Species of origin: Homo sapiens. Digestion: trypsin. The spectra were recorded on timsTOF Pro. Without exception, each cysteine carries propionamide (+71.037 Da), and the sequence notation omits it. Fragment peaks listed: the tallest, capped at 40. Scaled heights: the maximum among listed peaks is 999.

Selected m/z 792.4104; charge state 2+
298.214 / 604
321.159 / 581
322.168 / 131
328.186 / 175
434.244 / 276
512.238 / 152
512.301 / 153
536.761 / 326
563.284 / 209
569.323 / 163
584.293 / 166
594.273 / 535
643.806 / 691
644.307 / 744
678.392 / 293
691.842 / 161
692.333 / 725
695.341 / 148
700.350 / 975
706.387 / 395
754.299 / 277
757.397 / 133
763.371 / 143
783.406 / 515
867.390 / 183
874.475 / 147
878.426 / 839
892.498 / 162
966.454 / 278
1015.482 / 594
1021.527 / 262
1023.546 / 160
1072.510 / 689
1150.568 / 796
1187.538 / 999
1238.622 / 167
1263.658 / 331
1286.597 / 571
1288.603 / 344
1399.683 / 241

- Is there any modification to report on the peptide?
  No modifications to list.

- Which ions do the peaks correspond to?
    321.159 y2 +CK
  434.244 y3 +L
  563.284 y4 +E
  692.333 y5 +E
  878.426 y7 +SV
  1015.482 y8 +H
  1072.510 y9 +G
  536.761 y9(2+)
  1187.538 y10 +D
  594.273 y10(2+)
  1286.597 y11 +V
  643.806 y11(2+)
  1399.683 y12 +I
  700.350 y12(2+)
  298.214 b3 +AII
  512.301 b5 +VD
  569.323 b6 +G
  706.387 b7 +H
  892.498 b9 +SV
  1021.527 b10 +E
  1150.568 b11 +E
  1263.658 b12 +L
  691.842 y12-NH3(2+)
  874.475 b9-H2O
  678.392 a7
  783.406 precursor-H2O(2+)
  328.186 internal-IVD
  644.307 y11(2+) M+1

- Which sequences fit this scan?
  {"AIIVDGHSVEELCK": 0.99}

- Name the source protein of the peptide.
  Transketolase (TKT, P29401), residues 213 to 226.